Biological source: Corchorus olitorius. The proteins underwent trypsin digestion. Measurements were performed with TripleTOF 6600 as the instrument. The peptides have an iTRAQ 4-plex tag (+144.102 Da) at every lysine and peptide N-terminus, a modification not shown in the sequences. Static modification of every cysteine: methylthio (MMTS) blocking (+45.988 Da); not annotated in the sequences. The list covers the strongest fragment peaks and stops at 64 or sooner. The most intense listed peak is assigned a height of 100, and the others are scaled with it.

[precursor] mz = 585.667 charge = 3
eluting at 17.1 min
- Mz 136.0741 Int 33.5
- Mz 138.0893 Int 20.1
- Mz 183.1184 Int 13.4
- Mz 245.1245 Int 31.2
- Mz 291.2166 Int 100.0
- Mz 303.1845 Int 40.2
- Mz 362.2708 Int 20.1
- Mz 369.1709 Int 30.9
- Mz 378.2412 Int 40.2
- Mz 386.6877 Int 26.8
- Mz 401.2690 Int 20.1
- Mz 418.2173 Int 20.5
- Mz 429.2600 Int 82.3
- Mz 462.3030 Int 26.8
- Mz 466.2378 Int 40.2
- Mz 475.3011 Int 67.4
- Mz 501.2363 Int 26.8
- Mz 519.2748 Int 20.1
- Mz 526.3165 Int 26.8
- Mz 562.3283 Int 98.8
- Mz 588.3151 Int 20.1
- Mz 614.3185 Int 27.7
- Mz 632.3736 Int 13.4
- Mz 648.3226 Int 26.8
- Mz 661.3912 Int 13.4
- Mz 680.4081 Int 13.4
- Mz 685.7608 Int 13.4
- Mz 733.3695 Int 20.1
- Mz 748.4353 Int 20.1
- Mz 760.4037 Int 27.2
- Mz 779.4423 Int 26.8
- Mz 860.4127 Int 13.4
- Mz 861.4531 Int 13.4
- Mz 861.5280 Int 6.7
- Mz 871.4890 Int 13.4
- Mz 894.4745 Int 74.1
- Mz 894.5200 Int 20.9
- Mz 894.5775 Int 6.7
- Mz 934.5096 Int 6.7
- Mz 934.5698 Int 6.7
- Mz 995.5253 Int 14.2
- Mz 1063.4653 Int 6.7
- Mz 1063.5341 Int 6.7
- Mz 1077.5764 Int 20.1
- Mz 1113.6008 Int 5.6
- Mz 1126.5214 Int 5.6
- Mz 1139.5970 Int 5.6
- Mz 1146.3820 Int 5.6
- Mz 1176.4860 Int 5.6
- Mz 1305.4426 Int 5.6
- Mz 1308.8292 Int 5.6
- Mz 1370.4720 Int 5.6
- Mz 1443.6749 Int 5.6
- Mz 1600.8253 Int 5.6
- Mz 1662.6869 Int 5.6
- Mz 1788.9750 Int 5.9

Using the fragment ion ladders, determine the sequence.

Precursor at m/z 585.667 and 3+, hence neutral mass 1753.979 Da.

The y series is read from the C-terminus and starts from water plus a proton (19.018):
y1 291.2166: +272.1988 = K(+144.10)
y2 378.2412: +87.0246 = S
y3 475.3011: +97.0599 = P
y4 562.3283: +87.0272 = S
y5 661.3912: +99.0629 = V
y6 748.4353: +87.0441 = S
y7 861.5280: +113.0927 = L/I
Intact peptide (MH+) less the final y ion: 893.46 = residues left unassigned

b-ion series, N-terminus onward, starting at 1.007 (a proton):
b ion 429.2600: +428.2527 = possibly Q + R, after taking off the terminal +144.10
b ion 526.3165: +97.0565 = P
b ion 779.4423: +253.1258 = residues left unassigned
b ion 894.4745: +115.0322 = D

That gives <428.2527>P<253.1258>DLSVSPSK; these steps do not settle the rest. L is written for L/I.

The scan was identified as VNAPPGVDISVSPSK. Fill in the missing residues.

(+144.10)-VNA weighs 428.251, for the gap of 428.2527.
PGV weighs 253.143, for the gap of 253.1258.
The whole peptide comes to 1753.982 Da, against 1753.979 measured.

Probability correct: 99%
Marked peaks:
291.2166  y1
378.2412  y2
401.2690  a3
429.2600  b3
475.3011  y3
526.3165  b4
562.3283  y4
661.3912  y5
748.4353  y6
779.4423  b7
861.5280  y7
894.4745  b8
1077.5764  b10-NH3